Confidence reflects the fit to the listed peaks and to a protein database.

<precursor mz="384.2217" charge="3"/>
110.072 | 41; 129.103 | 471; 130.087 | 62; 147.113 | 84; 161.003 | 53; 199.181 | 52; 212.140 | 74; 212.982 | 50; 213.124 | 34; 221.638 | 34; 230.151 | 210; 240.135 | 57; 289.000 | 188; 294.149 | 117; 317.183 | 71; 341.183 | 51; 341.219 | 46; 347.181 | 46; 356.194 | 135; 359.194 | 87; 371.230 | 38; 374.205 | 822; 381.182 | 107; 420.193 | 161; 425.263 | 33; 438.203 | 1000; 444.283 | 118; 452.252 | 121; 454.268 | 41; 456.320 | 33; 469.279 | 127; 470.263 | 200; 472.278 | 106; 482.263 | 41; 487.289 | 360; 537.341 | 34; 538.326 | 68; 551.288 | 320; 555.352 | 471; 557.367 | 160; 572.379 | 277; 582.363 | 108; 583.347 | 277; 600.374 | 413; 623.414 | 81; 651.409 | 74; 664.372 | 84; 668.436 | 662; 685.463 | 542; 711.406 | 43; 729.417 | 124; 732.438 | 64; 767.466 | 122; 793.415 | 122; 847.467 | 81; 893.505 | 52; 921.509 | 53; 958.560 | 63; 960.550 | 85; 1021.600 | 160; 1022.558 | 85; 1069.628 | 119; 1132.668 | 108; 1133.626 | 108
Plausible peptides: {"KTKELIGSM[+15.9949]K": "99%"}
Modified residues: oxidation on M9 | Calculated monoisotopic mass: 1149.6427 Da | Mass error: +0.5 ppm | Bond coverage: 9 of 9 | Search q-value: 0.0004 | Protein: U3 small nucleolar RNA-associated protein 18 homolog (UTP18, Q9Y5J1) | Species: Homo sapiens | Precursor neutral mass: 1149.643 Da | Residues whose order the peaks leave open: none
Ion assignments:
129.10	y1-H2O
130.09	y1-NH3
147.11	y1
212.14	b2-H2O
213.12	b2-NH3
230.15	b2
294.15	y2
317.18	y3-CH4SO
341.18	internal-TKE-H2O
341.22	b3-NH3
359.19	internal-TKE
371.23	internal-KEL
374.21	y4-CH4SO
381.18	y3
420.19	y4-H2O
438.20	y4
452.25	y8-H2O 2+
469.28	b4-H2O
470.26	b4-NH3
472.28	internal-TKEL
487.29	b4
551.29	y5
572.38	a5
582.36	b5-H2O
583.35	b5-NH3
600.37	b5
664.37	y6
729.42	y7-CH4SO
793.42	y7
921.51	y8
958.56	y9-CH4SO
1022.56	y9

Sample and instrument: The sample analysed here came from Homo sapiens. The sample: strain: ECN90 beta-cell line; material: pancreatic beta cells; treatment: interferon-alpha; fraction: even HPLC fractions pool. The experiment did not involve protease digestion of the sample. The mass spectrometer used for acquisition was Q Exactive HF.